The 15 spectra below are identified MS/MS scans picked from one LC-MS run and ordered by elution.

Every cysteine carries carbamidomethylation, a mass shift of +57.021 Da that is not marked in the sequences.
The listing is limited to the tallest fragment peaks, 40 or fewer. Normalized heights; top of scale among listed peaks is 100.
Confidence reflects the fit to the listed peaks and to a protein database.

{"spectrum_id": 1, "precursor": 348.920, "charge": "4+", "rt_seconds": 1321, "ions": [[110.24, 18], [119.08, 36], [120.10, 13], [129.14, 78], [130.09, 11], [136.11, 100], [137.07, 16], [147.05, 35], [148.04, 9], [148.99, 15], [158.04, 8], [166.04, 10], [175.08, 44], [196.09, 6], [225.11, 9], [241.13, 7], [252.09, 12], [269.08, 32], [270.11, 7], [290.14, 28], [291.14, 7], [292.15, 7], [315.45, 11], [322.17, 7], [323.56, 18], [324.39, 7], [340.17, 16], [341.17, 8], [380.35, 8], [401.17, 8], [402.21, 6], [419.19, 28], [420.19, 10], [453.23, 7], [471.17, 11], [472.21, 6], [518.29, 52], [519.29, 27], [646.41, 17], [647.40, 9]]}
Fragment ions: 175.08 is y1 +R | 290.14 is y2 +D | 419.19 is y3 +E | 518.29 is y4 +V | 646.41 is y5 +K | 323.56 is y5^2+ | 380.35 is y6^2+ +I | 401.17 is y3-H2O | 136.11 is immonium Y | 420.19 is y3 M+1 | 647.40 is y5 M+1
Peptide call: YMHSDIKVEDR
Assignment confidence: very strong
Also possible: n/a
PTMs: none | Calculated mass: 1391.6503 Da | Share of listed intensity explained: 42% | Backbone bonds with an ion: 6 of 10 | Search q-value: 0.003

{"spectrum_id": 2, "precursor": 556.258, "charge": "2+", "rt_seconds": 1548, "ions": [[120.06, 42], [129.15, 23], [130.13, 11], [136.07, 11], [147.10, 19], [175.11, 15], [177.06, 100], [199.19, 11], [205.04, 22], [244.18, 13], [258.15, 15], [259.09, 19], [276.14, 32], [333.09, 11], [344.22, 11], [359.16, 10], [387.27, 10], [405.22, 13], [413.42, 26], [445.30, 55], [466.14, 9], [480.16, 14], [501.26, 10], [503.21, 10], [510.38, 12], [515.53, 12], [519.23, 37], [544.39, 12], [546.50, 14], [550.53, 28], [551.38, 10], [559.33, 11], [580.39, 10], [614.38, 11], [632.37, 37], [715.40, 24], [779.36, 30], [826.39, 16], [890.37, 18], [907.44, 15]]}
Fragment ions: 147.10 is y1 +K | 276.14 is y2 +E | 405.22 is y3 +E | 519.23 is y4 +N | 632.37 is y5 +I | 779.36 is y6 +M(ox) | 907.44 is y7 +Q | 205.04 is b2 +GF | 333.09 is b3 +Q | 480.16 is b4 +M(ox) | 129.15 is y1-H2O | 258.15 is y2-H2O | 259.09 is y2-NH3 | 501.26 is y4-H2O | 890.37 is y7-NH3 | 445.30 is y7-H2O^2+ | 177.06 is a2 | 120.06 is immonium F
Peptide call: GFQM(ox)INEEK
Assignment confidence: very strong
Also possible: n/a
PTMs: oxidation on M4 | Calculated mass: 1110.5016 Da | Share of listed intensity explained: 63% | Backbone bonds with an ion: 7 of 8 | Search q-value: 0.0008

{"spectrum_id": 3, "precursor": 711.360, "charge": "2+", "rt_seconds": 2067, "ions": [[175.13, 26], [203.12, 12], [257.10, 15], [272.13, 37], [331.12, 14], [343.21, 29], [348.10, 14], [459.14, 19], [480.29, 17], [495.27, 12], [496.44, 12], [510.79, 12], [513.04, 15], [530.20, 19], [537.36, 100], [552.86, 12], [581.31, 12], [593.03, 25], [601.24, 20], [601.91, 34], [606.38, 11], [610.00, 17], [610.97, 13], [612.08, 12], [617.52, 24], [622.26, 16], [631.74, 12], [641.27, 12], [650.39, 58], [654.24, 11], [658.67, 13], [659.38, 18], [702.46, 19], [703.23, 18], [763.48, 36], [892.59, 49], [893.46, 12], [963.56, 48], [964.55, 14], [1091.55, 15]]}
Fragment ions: 272.13 is y2 +PR | 343.21 is y3 +A | 480.29 is y4 +H | 537.36 is y5 +G | 650.39 is y6 +L | 763.48 is y7 +I | 892.59 is y8 +E | 963.56 is y9 +A | 1091.55 is y10 +Q | 203.12 is b2 +SD | 331.12 is b3 +Q | 459.14 is b4 +Q | 530.20 is b5 +A | 641.27 is b6-H2O | 175.13 is y1 or a2 | 702.46 is precursor-H2O^2+ | 893.46 is y8 M+1 | 964.55 is y9 M+1
Peptide call: SDQQAEILGHAPR
Assignment confidence: very strong
Also possible: n/a
PTMs: none | Calculated mass: 1420.7059 Da | Share of listed intensity explained: 61% | Backbone bonds with an ion: 10 of 12 | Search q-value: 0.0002

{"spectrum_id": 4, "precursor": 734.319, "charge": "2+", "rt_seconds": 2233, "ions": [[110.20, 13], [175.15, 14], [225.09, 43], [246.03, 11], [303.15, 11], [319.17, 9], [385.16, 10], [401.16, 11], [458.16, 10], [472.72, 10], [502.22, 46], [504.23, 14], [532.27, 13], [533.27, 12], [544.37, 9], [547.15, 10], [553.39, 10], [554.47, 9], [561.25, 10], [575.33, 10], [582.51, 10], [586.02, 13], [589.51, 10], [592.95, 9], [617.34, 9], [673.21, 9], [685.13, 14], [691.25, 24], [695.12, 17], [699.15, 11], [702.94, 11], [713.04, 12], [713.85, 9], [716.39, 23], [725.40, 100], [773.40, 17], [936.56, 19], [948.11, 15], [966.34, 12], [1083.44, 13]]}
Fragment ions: 175.15 is y1 +R | 401.16 is y3 +PE | 502.22 is y4 +T | 617.34 is y5 +D | 716.39 is y6 +V | 773.40 is y7 +G | 936.56 is y8 +Y | 1083.44 is y9 +F | 225.09 is b2 +HS | 385.16 is b3 +C | 532.27 is b4 +F | 695.12 is b5 +Y | 966.34 is b8 +GVD | 504.23 is a4 | 725.40 is precursor-H2O^2+
Peptide call: HSCFYGVDTPER
Assignment confidence: very strong
Also possible: n/a
PTMs: only the fixed ones | Calculated mass: 1466.6249 Da | Share of listed intensity explained: 56% | Backbone bonds with an ion: 9 of 11 | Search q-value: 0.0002

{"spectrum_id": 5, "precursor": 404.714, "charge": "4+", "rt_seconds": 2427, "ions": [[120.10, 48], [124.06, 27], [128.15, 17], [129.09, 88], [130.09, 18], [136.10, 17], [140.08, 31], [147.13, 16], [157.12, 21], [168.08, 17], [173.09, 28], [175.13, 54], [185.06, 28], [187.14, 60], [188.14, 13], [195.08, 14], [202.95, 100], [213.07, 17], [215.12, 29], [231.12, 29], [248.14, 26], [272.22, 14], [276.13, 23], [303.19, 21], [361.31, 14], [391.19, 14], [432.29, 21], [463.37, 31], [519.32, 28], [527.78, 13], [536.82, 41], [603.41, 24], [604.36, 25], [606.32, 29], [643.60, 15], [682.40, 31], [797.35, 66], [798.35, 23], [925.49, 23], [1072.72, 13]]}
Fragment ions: 175.13 is y1 +R | 303.19 is y2 +K | 202.95 is y3^2+ +T | 519.32 is y4 +D | 682.40 is y5 +Y | 797.35 is y6 +D | 925.49 is y7 +K | 463.37 is y7^2+ | 536.82 is y8^2+ +F | 157.12 is y1-H2O | 527.78 is y8-H2O^2+ | 173.09 is a2 | 120.10 is immonium F | 136.10 is immonium Y | 798.35 is y6 M+1
Peptide call: VTETLFKDYDTKR
Assignment confidence: very strong
Also possible: n/a
PTMs: none | Calculated mass: 1614.8253 Da | Share of listed intensity explained: 47% | Backbone bonds with an ion: 8 of 12 | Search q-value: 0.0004

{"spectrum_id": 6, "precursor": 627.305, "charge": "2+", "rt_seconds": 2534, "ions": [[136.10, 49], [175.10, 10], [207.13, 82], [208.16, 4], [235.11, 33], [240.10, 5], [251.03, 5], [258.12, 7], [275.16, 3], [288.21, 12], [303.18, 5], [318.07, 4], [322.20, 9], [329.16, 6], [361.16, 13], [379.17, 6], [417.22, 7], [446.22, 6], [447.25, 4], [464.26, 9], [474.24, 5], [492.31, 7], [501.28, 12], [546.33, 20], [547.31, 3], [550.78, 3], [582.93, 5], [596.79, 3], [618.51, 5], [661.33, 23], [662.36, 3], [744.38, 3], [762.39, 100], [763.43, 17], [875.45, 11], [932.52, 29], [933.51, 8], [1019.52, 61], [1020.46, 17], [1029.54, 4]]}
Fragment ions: 175.10 is y1 +R | 288.21 is y2 +L | 417.22 is y3 +E | 546.33 is y4 +E | 661.33 is y5 +D | 762.39 is y6 +T | 875.45 is y7 +I | 932.52 is y8 +G | 1019.52 is y9 +S | 235.11 is b2 +AY | 322.20 is b3 +S | 379.17 is b4 +G | 492.31 is b5 +I | 744.38 is y6-H2O | 501.28 is y9-H2O^2+ | 582.93 is y10-H2O^2+ | 361.16 is b4-H2O | 474.24 is b5-H2O | 207.13 is a2 | 464.26 is a5 | 618.51 is precursor-H2O^2+ | 136.10 is immonium Y | 547.31 is y4 M+1 | 662.36 is y5 M+1 | 763.43 is y6 M+1 | 933.51 is y8 M+1 | 1020.46 is y9 M+1
Peptide call: AYSGITDEELR
Assignment confidence: very strong
Also possible: n/a
PTMs: none | Calculated mass: 1252.5935 Da | Share of listed intensity explained: 90% | Backbone bonds with an ion: 9 of 10 | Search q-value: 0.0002

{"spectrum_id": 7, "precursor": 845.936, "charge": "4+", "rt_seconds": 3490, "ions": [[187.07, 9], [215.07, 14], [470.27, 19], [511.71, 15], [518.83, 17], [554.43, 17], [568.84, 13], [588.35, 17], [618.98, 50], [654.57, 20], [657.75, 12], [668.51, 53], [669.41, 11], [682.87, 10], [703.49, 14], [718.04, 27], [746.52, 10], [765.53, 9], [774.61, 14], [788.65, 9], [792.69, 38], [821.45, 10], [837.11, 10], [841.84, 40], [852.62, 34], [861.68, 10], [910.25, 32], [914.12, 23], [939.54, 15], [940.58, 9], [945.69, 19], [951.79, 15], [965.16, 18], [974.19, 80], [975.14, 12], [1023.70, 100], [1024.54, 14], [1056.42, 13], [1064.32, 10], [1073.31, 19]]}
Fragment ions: 588.35 is y5 | 703.49 is y6 +D | 939.54 is y8 +HV | 470.27 is y8^2+ | 774.61 is y14^2+ | 852.62 is y16^2+ +GV | 568.84 is y16^3+ | 910.25 is y17^2+ +D | 945.69 is y18^2+ +A | 974.19 is y19^2+ +G | 1023.70 is y20^2+ +V | 682.87 is y20^3+ | 1073.31 is y21^2+ +V | 914.12 is y26^3+ | 951.79 is y27^3+ +I | 1056.42 is y30^3+ +VSQ | 215.07 is b2 +VD | 518.83 is b9^2+ | 554.43 is b10^2+ +A | 618.98 is b11^2+ +E | 668.51 is b12^2+ +V | 718.04 is b13^2+ +V | 746.52 is b14^2+ +G | 965.16 is y19-H2O^2+ | 187.07 is a2 | 1064.32 is b21^2+ or y21-H2O^2+ | 841.84 is precursor-H2O^4+ | 940.58 is y8 M+1
Peptide call: VDVSQIKEHAEVVGADGVHVGTVDHVDGDRIK
Assignment confidence: very strong
Also possible: n/a
PTMs: none | Calculated mass: 3379.7120 Da | Share of listed intensity explained: 81% | Backbone bonds with an ion: 15 of 31 | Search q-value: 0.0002

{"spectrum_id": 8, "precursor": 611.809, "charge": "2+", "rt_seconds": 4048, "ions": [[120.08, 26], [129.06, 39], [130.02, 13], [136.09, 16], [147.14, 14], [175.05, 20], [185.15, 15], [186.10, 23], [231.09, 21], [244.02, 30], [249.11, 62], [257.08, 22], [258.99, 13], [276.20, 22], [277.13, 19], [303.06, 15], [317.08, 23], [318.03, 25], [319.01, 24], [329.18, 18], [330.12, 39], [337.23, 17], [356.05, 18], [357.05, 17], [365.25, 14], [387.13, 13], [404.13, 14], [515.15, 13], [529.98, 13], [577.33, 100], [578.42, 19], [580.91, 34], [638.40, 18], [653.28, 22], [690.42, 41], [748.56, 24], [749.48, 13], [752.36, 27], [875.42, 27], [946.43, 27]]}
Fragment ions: 147.14 is y1 +K | 365.25 is y3 +FA | 577.33 is y5 +PD | 690.42 is y6 +L | 875.42 is y8 +GQ | 946.43 is y9 +A | 277.13 is b2 +EF | 129.06 is y1-H2O | 330.12 is b3-H2O | 387.13 is b4-H2O | 515.15 is b5-H2O | 249.11 is a2 | 120.08 is immonium F | 578.42 is y5 M+1
Peptide call: EFAGQLPDFAK
Assignment confidence: very strong
Also possible: n/a
PTMs: none | Calculated mass: 1221.6030 Da | Share of listed intensity explained: 47% | Backbone bonds with an ion: 6 of 10 | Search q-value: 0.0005

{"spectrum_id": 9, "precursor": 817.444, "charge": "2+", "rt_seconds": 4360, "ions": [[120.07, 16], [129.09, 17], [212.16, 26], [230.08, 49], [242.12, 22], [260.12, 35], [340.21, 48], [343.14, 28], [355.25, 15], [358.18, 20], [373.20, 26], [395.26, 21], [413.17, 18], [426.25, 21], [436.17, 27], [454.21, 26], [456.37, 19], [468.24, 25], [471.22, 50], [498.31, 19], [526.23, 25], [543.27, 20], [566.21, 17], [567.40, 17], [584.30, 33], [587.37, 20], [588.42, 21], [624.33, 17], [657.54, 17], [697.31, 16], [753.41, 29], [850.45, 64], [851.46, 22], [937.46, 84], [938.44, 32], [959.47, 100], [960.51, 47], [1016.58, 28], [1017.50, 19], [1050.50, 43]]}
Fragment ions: 260.12 is y2 +LK | 624.33 is y5 +NSY | 850.45 is y7 +PE | 937.46 is y8 +S | 1050.50 is y9 +L | 526.23 is y9^2+ | 230.08 is b3 +GAT | 358.18 is b4 +Q | 471.22 is b5 +I | 584.30 is b6 +I | 697.31 is b7 +L | 242.12 is y2-H2O | 212.16 is b3-H2O | 340.21 is b4-H2O | 454.21 is b5-NH3 | 566.21 is b6-H2O | 129.09 is b2 or y1-H2O | 753.41 is y6 or y13^2+ | 851.46 is y7 M+1 | 938.44 is y8 M+1
Peptide call: GATQIILSPENSYLK
Assignment confidence: very strong
Also possible: n/a
PTMs: none | Calculated mass: 1632.8723 Da | Share of listed intensity explained: 56% | Backbone bonds with an ion: 8 of 14 | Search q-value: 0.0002

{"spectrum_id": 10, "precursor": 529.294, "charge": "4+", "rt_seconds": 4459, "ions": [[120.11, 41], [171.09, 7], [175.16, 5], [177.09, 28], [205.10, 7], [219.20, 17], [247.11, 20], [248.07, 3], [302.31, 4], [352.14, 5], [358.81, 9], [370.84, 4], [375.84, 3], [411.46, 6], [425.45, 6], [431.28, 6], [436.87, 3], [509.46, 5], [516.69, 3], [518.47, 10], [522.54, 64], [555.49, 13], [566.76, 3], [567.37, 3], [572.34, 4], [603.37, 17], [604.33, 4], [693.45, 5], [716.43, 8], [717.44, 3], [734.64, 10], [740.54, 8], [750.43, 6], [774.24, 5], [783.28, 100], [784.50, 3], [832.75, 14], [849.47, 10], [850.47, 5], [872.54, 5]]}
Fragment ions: 175.16 is y1 +R | 431.28 is y3 +QK | 603.37 is y5 +GD | 302.31 is y5^2+ | 716.43 is y6 +I | 358.81 is y6^2+ | 872.54 is y8 +GV | 436.87 is y8^2+ | 734.64 is y14^2+ | 783.28 is y15^2+ +P | 522.54 is y15^3+ | 832.75 is y16^2+ +V | 205.10 is b2 +GF | 352.14 is b3 +F | 177.09 is a2 | 555.49 is b11-H2O^2+ or y16^3+ | 120.11 is immonium F | 604.33 is y5 M+1 | 717.44 is y6 M+1
Peptide call: GFFVVPGVRPADGVIGDQKR
Assignment confidence: very strong
Also possible: n/a
PTMs: none | Calculated mass: 2113.1433 Da | Share of listed intensity explained: 72% | Backbone bonds with an ion: 10 of 19 | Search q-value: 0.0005

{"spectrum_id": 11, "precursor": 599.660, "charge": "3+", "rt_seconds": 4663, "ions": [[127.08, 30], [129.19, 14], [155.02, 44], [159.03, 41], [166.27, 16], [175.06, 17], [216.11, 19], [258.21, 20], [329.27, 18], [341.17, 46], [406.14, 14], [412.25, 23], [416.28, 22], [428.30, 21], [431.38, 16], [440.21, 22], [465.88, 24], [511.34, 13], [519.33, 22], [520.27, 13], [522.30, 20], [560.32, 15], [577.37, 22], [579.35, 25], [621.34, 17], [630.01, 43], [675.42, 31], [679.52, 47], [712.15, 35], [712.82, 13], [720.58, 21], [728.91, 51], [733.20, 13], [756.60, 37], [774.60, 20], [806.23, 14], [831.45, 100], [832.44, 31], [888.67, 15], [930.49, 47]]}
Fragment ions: 175.06 is y1 +R | 431.38 is y4 +AKG | 216.11 is y4^2+ | 560.32 is y5 +E | 675.42 is y6 +D | 831.45 is y8 +GV | 416.28 is y8^2+ | 930.49 is y9 +V | 465.88 is y9^2+ | 522.30 is y10^2+ +L | 579.35 is y11^2+ +N | 630.01 is y12^2+ +T | 679.52 is y13^2+ +V | 728.91 is y14^2+ +V | 155.02 is b2 +GP | 341.17 is b3 +W | 440.21 is b4 +V | 127.08 is a2 | 412.25 is a4 | 511.34 is a5 | 774.60 is b15-H2O^2+ or y7 | 159.03 is immonium W | 832.44 is y8 M+1
Peptide call: GPWVVTNLVGVDEAKGR
Assignment confidence: very strong
Also possible: n/a
PTMs: none | Calculated mass: 1795.9581 Da | Share of listed intensity explained: 70% | Backbone bonds with an ion: 12 of 16 | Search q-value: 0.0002

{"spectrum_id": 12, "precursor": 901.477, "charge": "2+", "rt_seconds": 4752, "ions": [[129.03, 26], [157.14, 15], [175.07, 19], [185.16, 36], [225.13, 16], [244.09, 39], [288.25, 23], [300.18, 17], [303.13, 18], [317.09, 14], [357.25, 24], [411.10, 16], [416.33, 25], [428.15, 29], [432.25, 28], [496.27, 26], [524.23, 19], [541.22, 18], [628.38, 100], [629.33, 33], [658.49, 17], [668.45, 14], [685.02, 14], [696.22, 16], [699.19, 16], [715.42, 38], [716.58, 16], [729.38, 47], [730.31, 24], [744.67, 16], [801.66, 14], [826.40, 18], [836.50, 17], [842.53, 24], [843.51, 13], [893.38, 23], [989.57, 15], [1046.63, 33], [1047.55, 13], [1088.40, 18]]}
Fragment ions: 175.07 is y1 +R | 288.25 is y2 +I | 416.33 is y3 +Q | 628.38 is y5 +PD | 729.38 is y6 +T | 842.53 is y7 +L | 989.57 is y8 +F | 1046.63 is y9 +G | 185.16 is b2 +AI | 300.18 is b3 +D | 428.15 is b4 +Q | 541.22 is b5 +L | 524.23 is b5-NH3 | 157.14 is a2 or y1-H2O | 629.33 is y5 M+1 | 730.31 is y6 M+1 | 843.51 is y7 M+1 | 1047.55 is y9 M+1
Peptide call: AIDQLQSGFLTPDQIR
Assignment confidence: very strong
Also possible: n/a
PTMs: none | Calculated mass: 1800.9370 Da | Share of listed intensity explained: 53% | Backbone bonds with an ion: 12 of 15 | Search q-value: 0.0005

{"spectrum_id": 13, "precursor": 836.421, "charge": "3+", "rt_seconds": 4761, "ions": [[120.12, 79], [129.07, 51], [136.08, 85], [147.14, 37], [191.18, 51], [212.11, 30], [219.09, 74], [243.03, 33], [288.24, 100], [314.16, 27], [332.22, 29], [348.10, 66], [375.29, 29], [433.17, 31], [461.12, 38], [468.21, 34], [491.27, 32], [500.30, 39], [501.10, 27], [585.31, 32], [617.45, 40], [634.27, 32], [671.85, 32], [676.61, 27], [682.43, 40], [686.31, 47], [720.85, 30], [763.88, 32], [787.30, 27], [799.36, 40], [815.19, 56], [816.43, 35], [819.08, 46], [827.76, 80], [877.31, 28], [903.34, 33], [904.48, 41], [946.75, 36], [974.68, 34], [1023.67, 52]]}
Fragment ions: 147.14 is y1 +K | 375.29 is y3 +DL | 617.45 is y5 +EL | 816.43 is y7 +AQ | 903.34 is y8 +S | 634.27 is y11^2+ +AYE | 682.43 is y12^2+ +P | 763.88 is y13^2+ +Y | 974.68 is y18^2+ | 720.85 is y20^3+ +LV | 787.30 is y22^3+ +AE | 219.09 is b2 +FA | 348.10 is b3 +E | 461.12 is b4 +L | 491.27 is b10^2+ | 129.07 is y1-H2O | 191.18 is a2 | 120.12 is immonium F | 136.08 is immonium Y
Peptide call: FAELVAGGHVYPAYESAQELDLK
Assignment confidence: very strong
Also possible: n/a
PTMs: none | Calculated mass: 2506.2380 Da | Share of listed intensity explained: 49% | Backbone bonds with an ion: 13 of 22 | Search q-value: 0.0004

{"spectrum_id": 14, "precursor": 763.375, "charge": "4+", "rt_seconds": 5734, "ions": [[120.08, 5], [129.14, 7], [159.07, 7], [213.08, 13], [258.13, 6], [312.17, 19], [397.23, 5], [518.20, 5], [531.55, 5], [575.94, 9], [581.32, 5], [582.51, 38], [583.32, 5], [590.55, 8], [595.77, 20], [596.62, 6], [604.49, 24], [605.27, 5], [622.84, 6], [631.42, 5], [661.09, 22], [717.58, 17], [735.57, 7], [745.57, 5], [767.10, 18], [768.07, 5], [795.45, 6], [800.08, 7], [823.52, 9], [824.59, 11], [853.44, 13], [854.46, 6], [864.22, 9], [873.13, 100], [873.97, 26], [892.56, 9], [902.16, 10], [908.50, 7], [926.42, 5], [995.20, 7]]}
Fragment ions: 518.20 is y4 | 853.44 is y7 +PHT | 531.55 is y9^2+ +HA | 661.09 is y12^2+ +GSD | 717.58 is y13^2+ +I | 767.10 is y14^2+ +V | 824.59 is y15^2+ +D | 873.13 is y16^2+ +P | 582.51 is y16^3+ | 795.45 is b6 | 908.50 is b7 +L | 575.94 is b9^2+ +NQ | 604.49 is b10^2+ +G | 129.14 is y1-H2O | 581.32 is a5 | 159.07 is immonium W | 854.46 is y7 M+1
Peptide call: DGLWHWLNQGVPDVIGSDHAPHTLEEK
Assignment confidence: strong
Also possible: n/a
PTMs: none | Calculated mass: 3049.4682 Da | Share of listed intensity explained: 60% | Backbone bonds with an ion: 12 of 26 | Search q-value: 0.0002

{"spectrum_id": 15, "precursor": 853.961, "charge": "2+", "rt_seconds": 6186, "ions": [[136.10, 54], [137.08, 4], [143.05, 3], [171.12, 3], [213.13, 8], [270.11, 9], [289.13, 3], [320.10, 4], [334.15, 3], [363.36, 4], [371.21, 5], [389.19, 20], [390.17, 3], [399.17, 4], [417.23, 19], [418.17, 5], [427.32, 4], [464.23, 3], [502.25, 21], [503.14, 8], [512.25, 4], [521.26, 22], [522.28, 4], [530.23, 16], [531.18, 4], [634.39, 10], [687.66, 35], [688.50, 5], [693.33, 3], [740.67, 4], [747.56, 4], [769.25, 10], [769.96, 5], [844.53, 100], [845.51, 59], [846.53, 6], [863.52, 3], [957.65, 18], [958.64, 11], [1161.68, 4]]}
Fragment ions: 363.36 is y3 +TSR | 464.23 is y4 +T | 521.26 is y5 +G | 634.39 is y6 +I | 747.56 is y7 +L | 844.53 is y8 +P | 957.65 is y9 +L | 1161.68 is y11 +GF | 687.66 is y13^2+ +PD | 769.25 is y14^2+ +Y | 171.12 is b2 +GL | 334.15 is b3 +Y | 863.52 is b8 | 143.05 is a2 | 136.10 is immonium Y | 522.28 is y5 M+1 | 958.64 is y9 M+1
Peptide call: GLYPDGFLPLIGTTSR
Assignment confidence: very strong
Also possible: n/a
PTMs: none | Calculated mass: 1705.9039 Da | Share of listed intensity explained: 56% | Backbone bonds with an ion: 10 of 15 | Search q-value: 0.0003

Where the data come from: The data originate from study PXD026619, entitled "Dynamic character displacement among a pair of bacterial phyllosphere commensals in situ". Species in the dataset: Rhizobium sp. Leaf68 and Sphingomonas sp. Leaf257. enzyme=trypsin. Instrument: Orbitrap Fusion (fragmentation by HCD). Expect fragment mass errors of up to 0.5 m/z.